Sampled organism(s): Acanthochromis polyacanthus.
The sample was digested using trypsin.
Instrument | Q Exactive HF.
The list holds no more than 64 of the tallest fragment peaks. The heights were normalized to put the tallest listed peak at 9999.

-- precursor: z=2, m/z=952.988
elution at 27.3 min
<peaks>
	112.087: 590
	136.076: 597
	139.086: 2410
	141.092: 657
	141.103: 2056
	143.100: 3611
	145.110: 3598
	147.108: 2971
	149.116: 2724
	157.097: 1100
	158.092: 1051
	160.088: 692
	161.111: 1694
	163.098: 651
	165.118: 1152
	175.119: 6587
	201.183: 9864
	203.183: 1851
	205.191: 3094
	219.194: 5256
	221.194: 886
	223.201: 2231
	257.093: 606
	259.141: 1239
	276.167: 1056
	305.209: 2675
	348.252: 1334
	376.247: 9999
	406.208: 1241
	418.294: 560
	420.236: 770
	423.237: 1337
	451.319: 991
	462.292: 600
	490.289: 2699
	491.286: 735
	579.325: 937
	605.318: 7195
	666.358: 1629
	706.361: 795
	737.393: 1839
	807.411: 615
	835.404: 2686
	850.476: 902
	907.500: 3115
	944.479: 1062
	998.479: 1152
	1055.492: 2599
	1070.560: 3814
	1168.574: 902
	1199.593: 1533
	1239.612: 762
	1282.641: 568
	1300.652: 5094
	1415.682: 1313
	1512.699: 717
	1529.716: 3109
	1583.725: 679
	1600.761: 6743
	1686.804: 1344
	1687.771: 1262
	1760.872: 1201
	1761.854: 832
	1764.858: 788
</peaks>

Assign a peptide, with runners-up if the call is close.
(+304.21)-ANDTEYGLASGVFTR, 0.99

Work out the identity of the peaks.
* 376.247 = b1
* 605.318 = b3
* 175.119 = y1
* 1300.652 = y12
* 1070.560 = y10
* 907.500 = y9
* 1529.716 = y14
* 490.289 = b2
* 835.404 = b5
* 305.209 = tag ion
* 1055.492 = b7
* 737.393 = y7
* 666.358 = y6
* 1199.593 = y11
* 423.237 = y3
* 348.252 = a1
* 1415.682 = y13
* 406.208 = y3-17
* 259.141 = y2-17
* 998.479 = b6
* 157.097 = internal GV
* 944.479 = precursor-17^2
* 276.167 = y2
* 158.092 = y1-17
* 579.325 = y5
* 850.476 = y8
* 1168.574 = b8
* 706.361 = b4
* 1239.612 = b9
* 1512.699 = y14-17
* 807.411 = a5
* 462.292 = a2
* 136.076 = immonium Y
* 112.087 = immonium R-17
* 1282.641 = y12-18

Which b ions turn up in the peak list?
b1, b2, b3, b4, b5, b6, b7, b8 and b9.

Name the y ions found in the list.
y1, y2, y3, y5, y6, y7, y8, y9, y10, y11, y12, y13 and y14.

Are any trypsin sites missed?
Zero.